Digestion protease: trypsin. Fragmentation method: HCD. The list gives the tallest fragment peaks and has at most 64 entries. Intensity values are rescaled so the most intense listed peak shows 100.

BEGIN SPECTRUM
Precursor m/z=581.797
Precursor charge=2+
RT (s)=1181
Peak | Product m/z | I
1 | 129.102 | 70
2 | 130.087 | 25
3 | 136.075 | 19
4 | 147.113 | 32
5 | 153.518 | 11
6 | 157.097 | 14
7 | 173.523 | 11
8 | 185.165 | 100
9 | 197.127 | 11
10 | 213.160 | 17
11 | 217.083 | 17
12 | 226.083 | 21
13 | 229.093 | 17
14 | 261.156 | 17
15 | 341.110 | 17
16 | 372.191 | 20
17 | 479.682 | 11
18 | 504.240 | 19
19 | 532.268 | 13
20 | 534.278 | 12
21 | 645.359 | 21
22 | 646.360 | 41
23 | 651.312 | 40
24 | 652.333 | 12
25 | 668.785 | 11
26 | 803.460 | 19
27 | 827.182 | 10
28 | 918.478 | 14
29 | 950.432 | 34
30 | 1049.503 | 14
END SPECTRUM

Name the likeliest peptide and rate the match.
IVNNAFDQNK (99%)

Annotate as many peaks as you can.
129.102 -> y1-H2O, 130.087 -> y1-NH3, 147.113 -> y1, 185.165 -> a2, 213.160 -> b2, 229.093 -> int(NN), 261.156 -> y2, 372.191 -> y3-NH3, 504.240 -> y4, 651.312 -> y5, 950.432 -> y8, 1049.503 -> y9

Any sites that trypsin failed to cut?
Missed sites: 0.

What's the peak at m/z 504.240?
For m/z 504.240, the assignment is y4: the last 4 residues (DQNK), charge 1+.

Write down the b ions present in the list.
b2.

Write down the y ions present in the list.
y1, y2, y4, y5, y8 and y9.